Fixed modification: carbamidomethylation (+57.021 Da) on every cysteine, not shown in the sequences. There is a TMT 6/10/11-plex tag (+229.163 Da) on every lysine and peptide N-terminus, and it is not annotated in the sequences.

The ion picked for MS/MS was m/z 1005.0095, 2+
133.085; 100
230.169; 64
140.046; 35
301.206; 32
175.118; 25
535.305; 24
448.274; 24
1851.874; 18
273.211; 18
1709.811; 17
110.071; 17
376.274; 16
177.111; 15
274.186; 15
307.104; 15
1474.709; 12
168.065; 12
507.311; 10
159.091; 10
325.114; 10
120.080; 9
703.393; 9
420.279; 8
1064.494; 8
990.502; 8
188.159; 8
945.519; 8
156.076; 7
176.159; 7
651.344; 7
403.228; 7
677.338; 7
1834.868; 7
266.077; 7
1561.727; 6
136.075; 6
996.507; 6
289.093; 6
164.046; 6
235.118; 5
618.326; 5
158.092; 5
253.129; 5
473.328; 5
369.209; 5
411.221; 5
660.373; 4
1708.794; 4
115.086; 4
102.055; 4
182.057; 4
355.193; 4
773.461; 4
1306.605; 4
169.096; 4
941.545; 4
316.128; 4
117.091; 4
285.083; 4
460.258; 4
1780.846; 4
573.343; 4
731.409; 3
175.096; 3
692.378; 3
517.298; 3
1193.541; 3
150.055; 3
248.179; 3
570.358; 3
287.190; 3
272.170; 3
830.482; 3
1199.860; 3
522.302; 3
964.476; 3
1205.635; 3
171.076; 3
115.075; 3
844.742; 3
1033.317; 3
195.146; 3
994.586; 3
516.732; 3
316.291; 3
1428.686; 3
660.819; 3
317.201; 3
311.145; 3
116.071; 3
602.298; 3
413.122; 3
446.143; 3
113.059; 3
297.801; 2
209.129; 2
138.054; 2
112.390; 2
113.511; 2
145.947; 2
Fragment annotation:
102.06: imm(E)
120.08: imm(F)
158.09: y1-NH3+
159.09: imm(W)
175.12: y1+
230.17: whole tag
273.21: a1+
274.19: y2+
301.21: b1+
369.21: internal SPAL
403.23: y3+
411.22: internal PALE
420.28: a2+
448.27: b2+
507.31: a3+
517.30: b3-H2O+
535.31: b3+
703.39: b5+
945.52: b7+
1064.49: y9+
1193.54: y10+
1474.71: y13+
1561.73: y14+
1708.79: y15+
Matches:
1. AFSPALEATSSWEEVR (firm)
Mods: only the fixed ones
Cleavages seen: 9 of 15
Order taken from the database: P4-A5, A8-E13

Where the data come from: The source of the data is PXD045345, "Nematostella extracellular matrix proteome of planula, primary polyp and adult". The sample was taken from Nematostella vectensis. Sample conditions: material: decellularized mesoglea (extracellular matrix). Proteins were digested with trypsin. Instrument = Q Exactive.